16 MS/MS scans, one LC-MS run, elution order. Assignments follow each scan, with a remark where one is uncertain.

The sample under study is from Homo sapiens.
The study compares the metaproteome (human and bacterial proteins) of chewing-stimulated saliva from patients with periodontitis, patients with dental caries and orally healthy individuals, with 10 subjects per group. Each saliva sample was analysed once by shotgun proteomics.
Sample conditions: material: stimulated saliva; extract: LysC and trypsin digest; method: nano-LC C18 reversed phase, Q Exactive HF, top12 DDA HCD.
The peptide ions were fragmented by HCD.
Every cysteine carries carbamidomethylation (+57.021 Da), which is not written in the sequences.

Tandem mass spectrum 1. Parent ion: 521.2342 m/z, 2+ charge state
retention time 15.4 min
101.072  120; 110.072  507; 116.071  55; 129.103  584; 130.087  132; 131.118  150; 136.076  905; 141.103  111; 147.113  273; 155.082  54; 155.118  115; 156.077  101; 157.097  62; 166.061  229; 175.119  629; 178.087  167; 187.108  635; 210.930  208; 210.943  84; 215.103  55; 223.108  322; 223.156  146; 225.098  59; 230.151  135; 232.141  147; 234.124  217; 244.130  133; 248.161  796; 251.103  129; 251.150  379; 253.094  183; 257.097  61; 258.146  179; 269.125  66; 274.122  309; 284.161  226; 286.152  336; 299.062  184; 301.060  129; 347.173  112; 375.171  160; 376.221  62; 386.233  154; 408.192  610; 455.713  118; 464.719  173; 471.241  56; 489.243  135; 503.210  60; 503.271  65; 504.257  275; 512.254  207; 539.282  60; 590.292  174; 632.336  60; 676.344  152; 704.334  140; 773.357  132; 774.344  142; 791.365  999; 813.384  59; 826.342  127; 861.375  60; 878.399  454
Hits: {"YSSNTQQ[+0.9840]GR": "tentative, 60%", "YSSNTQ[+0.9840]QGR": "speculative, 35%"}
The site of the modification is ambiguous.
Peaks accounted for, assuming the first:
y1	175.119
y2	232.141
y4	489.243
y5	590.292
y6	704.334
y7	791.365
y8	878.399
b2	251.103
y7-H2O	773.357
y7-NH3	774.344
y8-NH3	861.375
a2	223.108
imm Q	101.072
imm Y	136.076

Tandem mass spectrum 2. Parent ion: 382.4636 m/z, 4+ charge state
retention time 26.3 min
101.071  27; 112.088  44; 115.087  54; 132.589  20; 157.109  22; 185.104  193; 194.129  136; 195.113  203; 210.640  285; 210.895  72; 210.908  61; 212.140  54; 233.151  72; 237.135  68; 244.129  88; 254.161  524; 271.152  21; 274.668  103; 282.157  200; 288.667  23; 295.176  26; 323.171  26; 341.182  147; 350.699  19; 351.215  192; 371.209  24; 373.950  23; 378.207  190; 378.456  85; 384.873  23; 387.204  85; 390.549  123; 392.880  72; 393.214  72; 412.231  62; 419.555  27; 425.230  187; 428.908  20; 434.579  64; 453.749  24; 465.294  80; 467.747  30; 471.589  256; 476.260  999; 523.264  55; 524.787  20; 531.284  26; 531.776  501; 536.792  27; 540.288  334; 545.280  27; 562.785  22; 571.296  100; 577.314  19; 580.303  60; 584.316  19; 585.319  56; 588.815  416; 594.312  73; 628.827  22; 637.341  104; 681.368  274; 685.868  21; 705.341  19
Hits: {"PRPPQGGRPSRPPQ": "firm, 99%"}
Chemical formula: C65H107N25O18
Peaks accounted for:
y2	244.129
y3	341.182
y5	584.316
y6	681.368
y9^2	476.260
y10^2	540.288
y11^2	588.815
y11^3	392.880
y12^2	637.341
y12^3	425.230
b2	254.161
b3	351.215
b5^2	288.667
y3-H2O	323.171
y9-NH3^2	467.747
y10-H2O^2	531.284
y10-NH3^2	531.776
y11-NH3^2	580.303
y12-NH3^2	628.827
b2-NH3	237.135
b11-NH3^2	585.319
prec-NH3^4	378.207
internal PP	195.113
internal GGR	271.152
imm Q	101.071
imm R-NH3	112.088
prec-NH3^4+i	378.456
y11^3+i	393.214

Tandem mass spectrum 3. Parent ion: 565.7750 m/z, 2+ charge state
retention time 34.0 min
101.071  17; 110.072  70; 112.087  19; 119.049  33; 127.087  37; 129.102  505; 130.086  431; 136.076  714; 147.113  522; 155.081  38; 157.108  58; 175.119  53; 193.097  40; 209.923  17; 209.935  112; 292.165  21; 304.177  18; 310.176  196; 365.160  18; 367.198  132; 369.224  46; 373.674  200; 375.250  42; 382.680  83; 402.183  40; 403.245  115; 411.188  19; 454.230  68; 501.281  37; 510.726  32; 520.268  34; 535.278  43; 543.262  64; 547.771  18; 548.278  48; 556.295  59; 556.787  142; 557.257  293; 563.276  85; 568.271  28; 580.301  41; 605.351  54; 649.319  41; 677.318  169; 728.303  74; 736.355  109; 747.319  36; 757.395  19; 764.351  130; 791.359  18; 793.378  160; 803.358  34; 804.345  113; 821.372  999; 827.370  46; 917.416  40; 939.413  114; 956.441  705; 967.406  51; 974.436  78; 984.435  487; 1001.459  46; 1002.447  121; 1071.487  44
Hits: {"RFVCNSGYK": "firm, 99%"}
Chemical formula: C49H75N15O14S; Protein: Complement factor H (CFH, P08603)
Peaks accounted for:
y1	147.113
y2	310.176
y3	367.198
y4	454.230
y5	568.271
y6	728.303
y7	827.370
y8	974.436
b2	304.177
b3	403.245
b4	563.276
b5	677.318
b6	764.351
b6^2	382.680
b7	821.372
b7^2	411.188
b8	984.435
y1-H2O	129.102
y1-NH3	130.086
y2-H2O	292.165
b6-NH3	747.319
b6-H2O^2	373.674
b7-H2O	803.358
b7-NH3	804.345
b7-H2O^2	402.183
b8-NH3	967.406
a3	375.250
a4	535.278
a5	649.319
a6	736.355
a7	793.378
a8	956.441
prec-NH3^2	557.257
imm R-NH3	112.087
imm Y	136.076

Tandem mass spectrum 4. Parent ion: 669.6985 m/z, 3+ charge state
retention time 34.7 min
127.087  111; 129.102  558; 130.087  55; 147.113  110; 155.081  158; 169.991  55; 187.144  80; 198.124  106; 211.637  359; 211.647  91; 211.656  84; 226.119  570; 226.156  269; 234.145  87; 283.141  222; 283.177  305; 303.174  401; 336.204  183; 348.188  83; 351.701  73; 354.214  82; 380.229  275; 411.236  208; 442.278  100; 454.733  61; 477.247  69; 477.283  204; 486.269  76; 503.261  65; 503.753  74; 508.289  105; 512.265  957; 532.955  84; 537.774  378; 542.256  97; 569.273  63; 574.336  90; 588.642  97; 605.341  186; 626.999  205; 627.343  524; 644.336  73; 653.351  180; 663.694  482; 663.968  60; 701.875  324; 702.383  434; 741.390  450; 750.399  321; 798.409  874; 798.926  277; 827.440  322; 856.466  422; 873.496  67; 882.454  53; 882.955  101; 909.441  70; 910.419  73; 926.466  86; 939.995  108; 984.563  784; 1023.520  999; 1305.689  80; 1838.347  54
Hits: {"KPQGPPPPGKPQGPPAQGGSK": "firm, 99%"}
Chemical formula: C89H143N27O26; Protein: Basic salivary proline-rich protein 1 (PRB1, P04280)
Peaks accounted for:
y1	147.113
y2	234.145
y4	348.188
y7	644.336
y8	741.390
y9	798.409
y10	926.466
y11	1023.520
y11^2	512.265
y14	1305.689
y14^2	653.351
y15^2	701.875
y16^2	750.399
y17^2	798.926
y18^2	827.440
y20^2	939.995
y20^3	626.999
b2	226.156
b3	354.214
b4	411.236
b5	508.289
b6	605.341
b6^2	303.174
b7^2	351.701
b9	856.466
b10	984.563
y1-H2O	129.102
y1-NH3	130.087
y10-NH3	909.441
y10-H2O^2	454.733
y11-H2O^2	503.261
y11-NH3^2	503.753
y19-NH3^2	882.955
b3-H2O	336.204
prec-H2O^3	663.694
internal GP-CO	127.087
internal GP	155.081
internal PQ-CO	198.124
internal PQ	226.119
internal PQG	283.141
internal PGK	283.177
internal PPGK	380.229
internal PQGPP	477.247
internal PPPGK	477.283
internal PPPPGK	574.336
y15^2+i	702.383

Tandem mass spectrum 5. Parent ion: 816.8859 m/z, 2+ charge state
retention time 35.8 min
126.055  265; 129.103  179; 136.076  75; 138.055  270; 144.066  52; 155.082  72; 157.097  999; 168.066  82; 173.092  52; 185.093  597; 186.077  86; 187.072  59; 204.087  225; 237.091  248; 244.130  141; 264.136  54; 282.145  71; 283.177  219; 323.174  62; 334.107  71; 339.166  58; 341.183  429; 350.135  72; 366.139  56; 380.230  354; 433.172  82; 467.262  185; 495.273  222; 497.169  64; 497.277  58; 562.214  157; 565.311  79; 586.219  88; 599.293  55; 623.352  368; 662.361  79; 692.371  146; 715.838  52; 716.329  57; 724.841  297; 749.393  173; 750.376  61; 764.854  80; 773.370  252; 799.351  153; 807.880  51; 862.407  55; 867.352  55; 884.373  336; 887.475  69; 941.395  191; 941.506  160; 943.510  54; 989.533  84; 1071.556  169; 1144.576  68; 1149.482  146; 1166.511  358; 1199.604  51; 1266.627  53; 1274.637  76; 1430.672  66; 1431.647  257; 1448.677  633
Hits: {"SPPGKPQGPPQQEGN[+0.9840]N": "fair, 65%", "SPPGKPQGPPQQEGNN[+0.9840]": "speculative, 20%", "SPPGKPQGPPQQ[+0.9840]EGNN": "speculative, 10%"}
The site of the modification is ambiguous.
Peaks accounted for, assuming the first:
y5	562.214
y8	884.373
y9	941.395
y11	1166.511
y14	1448.677
y14^2	724.841
y15^2	773.370
b2	185.093
b3	282.145
b4	339.166
b5	467.262
b7	692.371
b8	749.393
b10	943.510
b11	1071.556
b12	1199.604
y8-NH3	867.352
y11-NH3	1149.482
y14-H2O	1430.672
y14-NH3	1431.647
y14-H2O^2	715.838
y14-NH3^2	716.329
y15-NH3^2	764.854
b3-H2O	264.136
a2	157.097
prec-H2O^2	807.880
internal PG	155.082
internal EG	187.072
internal PGK	283.177
internal PPQ	323.174
internal PPGK	380.230
internal PGKPQG	565.311

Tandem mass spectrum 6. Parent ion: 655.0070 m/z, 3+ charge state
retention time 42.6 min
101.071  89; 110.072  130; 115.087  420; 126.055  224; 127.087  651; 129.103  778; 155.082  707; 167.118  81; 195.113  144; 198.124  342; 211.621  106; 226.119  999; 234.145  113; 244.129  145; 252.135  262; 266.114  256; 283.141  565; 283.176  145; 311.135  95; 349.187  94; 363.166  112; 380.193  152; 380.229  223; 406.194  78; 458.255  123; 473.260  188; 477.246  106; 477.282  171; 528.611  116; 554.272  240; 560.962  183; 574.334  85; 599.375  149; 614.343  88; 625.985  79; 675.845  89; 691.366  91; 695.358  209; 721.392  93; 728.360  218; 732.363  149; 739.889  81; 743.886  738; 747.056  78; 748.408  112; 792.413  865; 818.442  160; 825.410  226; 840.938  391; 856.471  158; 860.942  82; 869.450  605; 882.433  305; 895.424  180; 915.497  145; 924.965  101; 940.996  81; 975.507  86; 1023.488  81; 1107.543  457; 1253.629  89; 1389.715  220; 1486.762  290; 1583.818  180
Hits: {"PQGPPPPGKPQGPPPQGDKS": "firm, 99%"}
Chemical formula: C87H135N25O27
Peaks accounted for:
y2	234.145
y4	406.194
y8	825.410
y9	882.433
y11	1107.543
y11^2	554.272
y14	1389.715
y14^2	695.358
y15	1486.762
y15^2	743.886
y16	1583.818
y16^2	792.413
y17^2	840.938
y17^3	560.962
y18^2	869.450
b2	226.119
b3	283.141
b4	380.193
b5	477.246
b9	856.471
y18-NH3^2	860.942
y19-NH3^2	924.965
b3-NH3	266.114
b4-NH3	363.166
a2	198.124
internal GP-CO	127.087
internal GP	155.082
internal PP-CO	167.118
internal PP	195.113
internal DK	244.129
internal GPP	252.135
internal PGK	283.176
internal GPPP	349.187
internal PPGK	380.229
internal PPPGK	477.282
internal PPPPGK	574.334
imm Q	101.071

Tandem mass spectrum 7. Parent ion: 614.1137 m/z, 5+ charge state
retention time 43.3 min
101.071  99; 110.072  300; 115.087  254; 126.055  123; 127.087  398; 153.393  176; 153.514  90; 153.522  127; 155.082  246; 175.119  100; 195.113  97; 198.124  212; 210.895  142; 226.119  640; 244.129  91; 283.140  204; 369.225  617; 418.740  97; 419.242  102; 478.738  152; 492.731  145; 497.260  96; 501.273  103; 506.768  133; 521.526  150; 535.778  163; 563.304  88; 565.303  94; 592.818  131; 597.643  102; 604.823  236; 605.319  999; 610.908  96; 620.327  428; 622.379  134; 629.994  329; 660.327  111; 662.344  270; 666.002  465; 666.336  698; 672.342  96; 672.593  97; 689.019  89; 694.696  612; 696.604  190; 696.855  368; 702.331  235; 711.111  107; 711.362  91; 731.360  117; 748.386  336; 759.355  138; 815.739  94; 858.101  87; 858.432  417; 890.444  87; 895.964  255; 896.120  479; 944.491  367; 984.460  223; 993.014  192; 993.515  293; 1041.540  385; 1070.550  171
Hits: {"PQGPPQQGGHPPPPQGRPQGPPQQGGHPRP selected as M+1": "good, 90%"}
Chemical formula: C133H201N47O38; Protein: Salivary acidic proline-rich phosphoprotein 1/2 (PRH1, P02810)
Peaks accounted for:
y3	369.225
y5	563.304
y6	620.327
y7	748.386
y10	1070.550
y10^2	535.778
y17^2	895.964
y17^3	597.643
y18^2	944.491
y18^3	629.994
y19^2	993.014
y19^3	662.344
y20^2	1041.540
y20^3	694.696
y26^3	896.120
b2	226.119
b3	283.140
b10	984.460
b10^2	492.731
b20^3	666.002
y7-NH3	731.360
y9-NH3^2	478.738
a2	198.124
internal GP-CO	127.087
internal GP	155.082
internal PP	195.113
imm Q	101.071
imm H	110.072
b20^3+i	666.336
y19^2+i	993.515

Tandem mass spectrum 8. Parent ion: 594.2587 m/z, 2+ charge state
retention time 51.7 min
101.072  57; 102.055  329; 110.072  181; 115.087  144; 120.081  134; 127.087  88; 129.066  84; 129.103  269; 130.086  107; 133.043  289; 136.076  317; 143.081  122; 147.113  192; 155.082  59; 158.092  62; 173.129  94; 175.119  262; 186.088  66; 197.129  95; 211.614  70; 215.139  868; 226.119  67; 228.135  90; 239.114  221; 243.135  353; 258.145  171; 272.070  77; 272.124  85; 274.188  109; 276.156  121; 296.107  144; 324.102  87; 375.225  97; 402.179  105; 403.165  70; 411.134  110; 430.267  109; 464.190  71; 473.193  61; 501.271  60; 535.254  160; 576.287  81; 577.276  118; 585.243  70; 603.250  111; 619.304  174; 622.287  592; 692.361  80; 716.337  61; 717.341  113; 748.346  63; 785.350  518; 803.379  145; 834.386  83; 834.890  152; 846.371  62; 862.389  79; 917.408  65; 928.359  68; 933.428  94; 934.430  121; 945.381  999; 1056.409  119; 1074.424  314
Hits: {"LECYSCVQ[+0.9840]K": "firm, 99%"}
Chemical formula: C49H78N12O18S2; Protein: Ly6/PLAUR domain-containing protein 3 (LYPD3, O95274)
Peaks accounted for:
y1	147.113
y2	276.156
y3	375.225
y4	535.254
y5	622.287
y6	785.350
y7	945.381
y7^2	473.193
y8	1074.424
b2	243.135
b3	403.165
y1-H2O	129.103
y1-NH3	130.086
y2-H2O	258.145
y7-NH3	928.359
y7-H2O^2	464.190
y8-H2O	1056.409
a2	215.139
internal CY-CO	296.107
internal CY	324.102
internal CYS	411.134
imm E	102.055
imm C(cam)	133.043
imm Y	136.076

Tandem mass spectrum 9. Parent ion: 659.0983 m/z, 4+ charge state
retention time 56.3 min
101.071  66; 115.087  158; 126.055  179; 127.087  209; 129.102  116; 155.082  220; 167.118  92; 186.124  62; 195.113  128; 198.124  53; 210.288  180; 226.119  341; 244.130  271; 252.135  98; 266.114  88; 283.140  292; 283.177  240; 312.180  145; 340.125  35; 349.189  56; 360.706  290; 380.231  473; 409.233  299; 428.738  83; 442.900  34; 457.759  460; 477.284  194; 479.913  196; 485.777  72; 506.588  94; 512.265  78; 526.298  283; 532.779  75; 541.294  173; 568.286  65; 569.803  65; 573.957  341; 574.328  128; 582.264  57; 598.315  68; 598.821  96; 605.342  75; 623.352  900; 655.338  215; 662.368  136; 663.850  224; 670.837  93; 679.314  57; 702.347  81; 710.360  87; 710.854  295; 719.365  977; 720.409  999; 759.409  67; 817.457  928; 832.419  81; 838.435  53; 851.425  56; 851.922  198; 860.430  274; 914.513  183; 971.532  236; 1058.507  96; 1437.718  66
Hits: {"PPGQPKNGGQPPPGQPKGPPPPPGQPK": "good, 90%"}
Chemical formula: C119H185N35O33
Peaks accounted for:
y5	526.298
y6	623.352
y6^2	312.180
y7	720.409
y7^2	360.706
y8	817.457
y8^2	409.233
y9	914.513
y9^2	457.759
y10	971.532
b2	195.113
b3	252.135
b6	605.342
b14^2	655.338
b15	1437.718
b15^2	719.365
y1-H2O	129.102
b15-H2O^2	710.360
b15-NH3^2	710.854
a2	167.118
internal PG-CO	127.087
internal PG	155.082
internal KG	186.124
internal QP-CO	198.124
internal QP	226.119
internal PGQ	283.140
internal PKG	283.177
internal PPPG	349.189
internal PKGP	380.231
internal PKGPP	477.284
imm Q	101.071

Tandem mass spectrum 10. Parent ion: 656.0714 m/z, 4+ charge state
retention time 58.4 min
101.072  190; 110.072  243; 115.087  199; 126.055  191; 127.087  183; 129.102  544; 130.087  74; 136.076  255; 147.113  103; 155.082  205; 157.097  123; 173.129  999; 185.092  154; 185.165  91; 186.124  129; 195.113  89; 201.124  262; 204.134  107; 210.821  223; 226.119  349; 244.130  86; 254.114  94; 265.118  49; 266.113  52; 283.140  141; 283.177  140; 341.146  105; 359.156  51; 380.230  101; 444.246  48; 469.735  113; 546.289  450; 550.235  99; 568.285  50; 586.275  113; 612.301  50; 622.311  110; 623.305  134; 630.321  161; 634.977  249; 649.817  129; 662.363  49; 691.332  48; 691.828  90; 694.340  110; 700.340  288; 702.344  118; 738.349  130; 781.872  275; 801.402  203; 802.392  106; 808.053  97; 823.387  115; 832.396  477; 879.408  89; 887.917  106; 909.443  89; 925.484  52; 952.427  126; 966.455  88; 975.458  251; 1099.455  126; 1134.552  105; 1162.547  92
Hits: {"TVPSSSLGTQTYTCNVNHKPSNTK": "good, 90%"}
Chemical formula: C109H177N33O40S; Protein: Immunoglobulin heavy constant gamma 3 (IGHG3, P01860)
Peaks accounted for:
y1	147.113
y5	546.289
y8	925.484
y11^2	649.817
y12^2	700.340
y13^2	781.872
y14^2	832.396
y17^2	975.458
y21^2	1162.547
b2	201.124
y1-H2O	129.102
y1-NH3	130.087
y12-H2O^2	691.332
y12-NH3^2	691.828
y14-H2O^2	823.387
y15-NH3^2	887.917
y17-H2O^2	966.455
a2	173.129
internal PS-CO	157.097
internal PS	185.092
internal TY	265.118
internal PSSS	359.156
imm Q	101.072
imm H	110.072
imm Y	136.076

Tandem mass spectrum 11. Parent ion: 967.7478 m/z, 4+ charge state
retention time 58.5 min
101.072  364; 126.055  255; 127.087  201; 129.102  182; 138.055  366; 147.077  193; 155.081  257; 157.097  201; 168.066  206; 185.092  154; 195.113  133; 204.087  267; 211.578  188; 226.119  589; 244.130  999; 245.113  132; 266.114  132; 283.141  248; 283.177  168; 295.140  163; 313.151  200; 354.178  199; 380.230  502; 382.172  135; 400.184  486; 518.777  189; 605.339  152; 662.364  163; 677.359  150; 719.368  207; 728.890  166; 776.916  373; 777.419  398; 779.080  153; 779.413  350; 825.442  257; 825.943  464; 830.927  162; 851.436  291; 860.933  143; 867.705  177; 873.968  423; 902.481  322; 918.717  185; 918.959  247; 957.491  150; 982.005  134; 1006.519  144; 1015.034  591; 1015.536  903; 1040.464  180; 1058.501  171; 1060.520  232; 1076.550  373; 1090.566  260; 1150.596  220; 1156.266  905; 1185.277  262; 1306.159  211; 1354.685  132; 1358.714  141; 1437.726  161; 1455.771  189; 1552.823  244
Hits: {"SARSPPGKPQGPPPQGGN[+0.9840]QPQGPPPPPGKPQGPPPQGGNK": "speculative, 25%", "SARSPPGKPQGPPPQ[+0.9840]GGNQPQGPPPPPGKPQGPPPQGGNK": "speculative, 25%", "SARSPPGKPQGPPPQGGNQ[+0.9840]PQGPPPPPGKPQGPPPQGGNK": "speculative, 20%", "SARSPPGKPQGPPPQGGNQPQ[+0.9840]GPPPPPGKPQGPPPQGGNK": "speculative, 15%", "another sequence or form": "speculative, 15%"}
The site of the modification is ambiguous.
Protein: Basic salivary proline-rich protein 2 (PRB2, P02812)
Peaks accounted for, assuming the first:
y9	851.436
y11	1076.550
y14	1358.714
y15	1455.771
y16	1552.823
y16^2	776.916
y17^2	825.442
y18^2	873.968
y19^2	902.481
y21^2	1015.034
y27^2	1306.159
y28^2	1354.685
y36^3	1156.266
y37^3	1185.277
b31^3	1006.519
y1-H2O	129.102
y2-NH3	244.130
internal PQG	283.141
internal PGK	283.177
internal QPQ	354.178
internal PPGK	380.230
internal PPGKPQ	605.339
imm Q	101.072
y16^2+i	777.419
y17^2+i	825.943
y21^2+i	1015.536

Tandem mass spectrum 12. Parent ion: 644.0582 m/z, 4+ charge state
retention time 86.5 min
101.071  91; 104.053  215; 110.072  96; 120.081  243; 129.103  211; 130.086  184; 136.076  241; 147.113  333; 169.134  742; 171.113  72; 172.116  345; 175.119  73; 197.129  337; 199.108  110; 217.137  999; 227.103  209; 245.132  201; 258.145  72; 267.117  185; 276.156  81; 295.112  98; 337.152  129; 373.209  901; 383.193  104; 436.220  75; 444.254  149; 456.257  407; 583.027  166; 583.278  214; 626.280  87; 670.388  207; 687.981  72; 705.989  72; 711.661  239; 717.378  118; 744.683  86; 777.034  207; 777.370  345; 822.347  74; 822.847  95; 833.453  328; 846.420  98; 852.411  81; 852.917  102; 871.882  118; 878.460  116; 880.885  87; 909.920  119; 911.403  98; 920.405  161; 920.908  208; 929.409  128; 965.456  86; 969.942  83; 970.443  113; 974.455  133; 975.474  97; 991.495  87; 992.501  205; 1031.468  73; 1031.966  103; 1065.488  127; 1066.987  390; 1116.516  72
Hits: {"MLPVADQDQCIRHYEGSTVPEK": "firm, 99%"}
Chemical formula: C109H173N31O37S2; Protein: Haptoglobin (HP, P00738)
Peaks accounted for:
y1	147.113
y2	276.156
y3	373.209
y7	717.378
y8	846.420
y14^2	852.411
y15^2	909.920
y17^2	1031.468
y17^3	687.981
y18^2	1066.987
y18^3	711.661
y19^2	1116.516
y19^3	744.683
y20^3	777.034
y20^4	583.027
b2	245.132
y1-H2O	129.103
y1-NH3	130.086
y2-H2O	258.145
b15-NH3^2	920.405
a2	217.137
internal PV-CO	169.134
internal VA	171.113
internal PV	197.129
internal PE-CO	199.108
internal PE	227.103
internal PVAD	383.193
internal PVADQD	626.280
imm Q	101.071
imm M	104.053
imm H	110.072
imm Y	136.076
y20^4+i	583.278
y20^3+i	777.370
y14^2+i	852.917
b15-NH3^2+i	920.908
y17^2+i	1031.966

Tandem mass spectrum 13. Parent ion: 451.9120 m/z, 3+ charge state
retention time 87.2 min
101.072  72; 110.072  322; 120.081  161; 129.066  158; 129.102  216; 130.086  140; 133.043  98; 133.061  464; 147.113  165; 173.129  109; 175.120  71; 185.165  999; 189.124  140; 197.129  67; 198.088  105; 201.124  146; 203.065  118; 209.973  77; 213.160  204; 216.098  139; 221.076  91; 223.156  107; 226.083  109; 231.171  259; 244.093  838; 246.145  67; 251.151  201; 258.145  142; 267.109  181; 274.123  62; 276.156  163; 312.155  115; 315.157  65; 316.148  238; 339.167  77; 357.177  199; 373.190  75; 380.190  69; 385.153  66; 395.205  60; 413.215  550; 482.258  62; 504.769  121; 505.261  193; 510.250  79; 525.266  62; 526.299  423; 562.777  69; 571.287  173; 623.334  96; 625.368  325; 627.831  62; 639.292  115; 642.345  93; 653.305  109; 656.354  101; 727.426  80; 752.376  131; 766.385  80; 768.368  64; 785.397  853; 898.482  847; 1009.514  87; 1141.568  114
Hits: {"VLN[+0.9840]QLCVLHEK": "fair, 70%", "VLNQ[+0.9840]LCVLHEK": "speculative, 25%"}
The site of the modification is ambiguous.
Protein: Albumin (ALB, P02768)
Peaks accounted for, assuming the first:
y1	147.113
y2	276.156
y3	413.215
y4	526.299
y5	625.368
y6	785.397
y7	898.482
y9	1141.568
y9^2	571.287
y10^2	627.831
b2	213.160
y1-H2O	129.102
y1-NH3	130.086
y2-H2O	258.145
y3-H2O	395.205
y6-NH3	768.368
y8-NH3	1009.514
y8-H2O^2	504.769
y8-NH3^2	505.261
y9-NH3^2	562.777
a2	185.165
internal N[+0.9840]Q-CO	216.098
internal LH-CO	223.156
internal N[+0.9840]Q	244.093
internal LH	251.151
internal HE	267.109
internal LC	274.123
internal LN[+0.9840]Q	357.177
internal LCV	373.190
internal CVLH	510.250
imm Q	101.072
imm H	110.072
imm C(cam)	133.043

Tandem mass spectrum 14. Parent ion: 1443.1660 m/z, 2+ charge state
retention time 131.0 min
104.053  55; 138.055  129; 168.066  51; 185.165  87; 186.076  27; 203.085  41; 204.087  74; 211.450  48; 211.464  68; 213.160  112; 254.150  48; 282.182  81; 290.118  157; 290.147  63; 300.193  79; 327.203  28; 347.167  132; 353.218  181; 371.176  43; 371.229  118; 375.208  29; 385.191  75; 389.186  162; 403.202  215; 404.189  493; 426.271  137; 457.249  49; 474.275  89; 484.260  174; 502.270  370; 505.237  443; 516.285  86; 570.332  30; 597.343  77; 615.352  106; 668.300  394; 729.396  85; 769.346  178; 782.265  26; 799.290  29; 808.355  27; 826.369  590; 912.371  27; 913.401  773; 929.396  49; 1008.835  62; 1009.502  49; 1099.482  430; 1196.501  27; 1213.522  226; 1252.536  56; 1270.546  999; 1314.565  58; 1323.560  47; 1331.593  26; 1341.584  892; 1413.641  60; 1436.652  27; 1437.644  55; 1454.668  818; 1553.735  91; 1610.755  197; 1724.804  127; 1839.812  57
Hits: {"VLSAMINSNDDNGVLAGNWSGTYTGGRD selected as M+1": "good, 90%"}
Chemical formula: C120H186N36O45S; Protein: Protein-glutamine gamma-glutamyltransferase E (TGM3, Q08188)
Peaks accounted for:
y2	290.147
y3	347.167
y4	404.189
y5	505.237
y6	668.300
y7	769.346
y8	826.369
y9	913.401
y10	1099.482
y11	1213.522
y12	1270.546
y13	1341.584
y14	1454.668
y15	1553.735
y16	1610.755
y17	1724.804
y18	1839.812
b2	213.160
b3	300.193
b4	371.229
b5	502.270
b6	615.352
b7	729.396
b13	1331.593
y8-H2O	808.355
y11-NH3	1196.501
y12-H2O	1252.536
y13-H2O	1323.560
y14-H2O	1436.652
y14-NH3	1437.644
b3-H2O	282.182
b4-H2O	353.218
b5-H2O	484.260
b6-H2O	597.343
b13-NH3	1314.565
b14-NH3	1413.641
a2	185.165
a5	474.275
internal AM	203.085
internal SAM	290.118
internal LSAM	403.202
imm M	104.053

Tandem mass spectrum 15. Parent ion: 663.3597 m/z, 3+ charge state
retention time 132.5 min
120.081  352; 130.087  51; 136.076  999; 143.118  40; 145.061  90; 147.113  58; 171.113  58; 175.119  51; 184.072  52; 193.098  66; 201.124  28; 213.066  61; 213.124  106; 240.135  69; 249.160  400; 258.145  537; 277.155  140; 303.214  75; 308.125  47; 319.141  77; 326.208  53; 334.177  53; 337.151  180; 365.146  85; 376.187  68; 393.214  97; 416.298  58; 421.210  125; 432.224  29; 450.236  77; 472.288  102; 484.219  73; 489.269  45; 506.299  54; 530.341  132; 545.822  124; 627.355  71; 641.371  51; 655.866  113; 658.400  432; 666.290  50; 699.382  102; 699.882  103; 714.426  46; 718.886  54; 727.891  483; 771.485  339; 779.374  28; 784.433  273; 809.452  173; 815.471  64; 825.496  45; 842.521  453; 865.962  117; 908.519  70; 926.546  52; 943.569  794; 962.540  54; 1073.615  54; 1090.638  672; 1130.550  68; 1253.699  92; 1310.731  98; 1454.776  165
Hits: {"SGLYLGSGYFTAIQNLRK": "firm, 99%"}
Chemical formula: C91H142N24O26; Protein: Lactotransferrin (LTF, P02788)
Peaks accounted for:
y1	147.113
y2	303.214
y3	416.298
y4	530.341
y5	658.400
y6	771.485
y7	842.521
y8	943.569
y8^2	472.288
y9	1090.638
y9^2	545.822
y10	1253.699
y10^2	627.355
y11	1310.731
y11^2	655.866
y12^2	699.382
y13	1454.776
y13^2	727.891
y14^2	784.433
y15^2	865.962
b2	145.061
b3	258.145
b4	421.210
y1-NH3	130.087
y5-NH3	641.371
y7-NH3	825.496
y8-NH3	926.546
y9-NH3	1073.615
y13-H2O^2	718.886
b3-H2O	240.135
a4	393.214
internal GL-CO	143.118
internal GL	171.113
internal LY-CO	249.160
internal LY	277.155
internal SGY	308.125
internal GLY	334.177
internal GSGY	365.146
imm F	120.081
imm Y	136.076
y12^2+i	699.882

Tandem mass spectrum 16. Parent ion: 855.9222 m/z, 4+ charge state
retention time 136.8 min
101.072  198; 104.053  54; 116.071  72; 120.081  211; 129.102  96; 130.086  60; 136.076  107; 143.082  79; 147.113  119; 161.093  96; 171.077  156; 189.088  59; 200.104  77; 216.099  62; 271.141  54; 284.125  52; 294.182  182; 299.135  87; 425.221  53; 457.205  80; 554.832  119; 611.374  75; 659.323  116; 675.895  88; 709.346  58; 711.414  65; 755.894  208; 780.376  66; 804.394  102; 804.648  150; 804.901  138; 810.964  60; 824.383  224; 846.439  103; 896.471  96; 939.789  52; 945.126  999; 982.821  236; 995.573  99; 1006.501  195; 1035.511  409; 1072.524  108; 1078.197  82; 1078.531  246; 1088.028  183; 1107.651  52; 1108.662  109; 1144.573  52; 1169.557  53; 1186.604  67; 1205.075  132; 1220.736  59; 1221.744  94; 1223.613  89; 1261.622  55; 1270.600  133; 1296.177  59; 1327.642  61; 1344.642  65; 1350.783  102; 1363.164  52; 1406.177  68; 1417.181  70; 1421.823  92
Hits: {"STQSAIPYALRVELEDWNGRTSTADYAMFK": "good, 90%"}
Chemical formula: C151H230N40O49S; Protein: Fibrinogen gamma chain (FGG, P02679)
Peaks accounted for:
y1	147.113
y2	294.182
y3	425.221
y5	659.323
y14^2	824.383
y24^2	1417.181
y24^3	945.126
y25^3	982.821
y26^3	1006.501
y27^3	1035.511
y28^3	1078.197
b2	189.088
y1-H2O	129.102
y1-NH3	130.086
b2-H2O	171.077
b3-H2O	299.135
b5-H2O	457.205
a2	161.093
internal QS	216.099
imm Q	101.072
imm M	104.053
imm F	120.081
imm Y	136.076
y28^3+i	1078.531